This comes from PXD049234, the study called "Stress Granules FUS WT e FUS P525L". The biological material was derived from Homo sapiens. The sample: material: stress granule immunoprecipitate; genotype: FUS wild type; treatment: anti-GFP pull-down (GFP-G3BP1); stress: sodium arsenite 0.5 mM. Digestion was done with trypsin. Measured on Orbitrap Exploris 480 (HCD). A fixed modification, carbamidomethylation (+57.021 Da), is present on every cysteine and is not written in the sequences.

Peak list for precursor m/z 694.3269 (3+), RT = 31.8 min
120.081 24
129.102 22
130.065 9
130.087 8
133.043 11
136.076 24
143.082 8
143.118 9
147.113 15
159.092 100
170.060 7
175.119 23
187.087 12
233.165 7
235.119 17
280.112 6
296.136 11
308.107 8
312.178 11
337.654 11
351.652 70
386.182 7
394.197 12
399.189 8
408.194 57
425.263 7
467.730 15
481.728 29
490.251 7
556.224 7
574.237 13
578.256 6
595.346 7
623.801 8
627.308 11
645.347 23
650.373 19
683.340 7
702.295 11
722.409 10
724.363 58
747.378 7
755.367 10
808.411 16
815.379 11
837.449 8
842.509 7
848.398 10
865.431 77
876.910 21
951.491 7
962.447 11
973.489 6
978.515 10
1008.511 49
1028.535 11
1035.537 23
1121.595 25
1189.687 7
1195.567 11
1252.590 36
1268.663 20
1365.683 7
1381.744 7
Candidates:
* AAWGGEGSLGCGIGYGYLHR (99%)
Modifications: only the fixed ones
Molecular formula: C92H133N27O27S
Calculated monoisotopic mass: 2079.9585 Da
Precursor error: +0.2 ppm
From protein: Golgi reassembly-stacking protein 1 (GORASP1, Q9BQQ3)
Taxon: Homo sapiens
Precursor neutral mass: 2079.959 Da
Cleavage: one end was not made by the enzyme
Peak assignments: Imm-C(cam) = 133.043 | Imm-Y = 136.076 | b2 = 143.082 | Imm-W = 159.092 | y1 = 175.119 | y2 = 312.178 | b4 = 386.182 | y3 = 425.263 | y5 = 645.347 | y12++ = 683.340 | y14++ = 755.367 | y6 = 808.411 | y16++ = 848.398 | y7 = 865.431 | y17++ = 876.910 | y8 = 978.515 | y9 = 1035.537 | y10 = 1195.567 | y11 = 1252.590 | y12 = 1365.683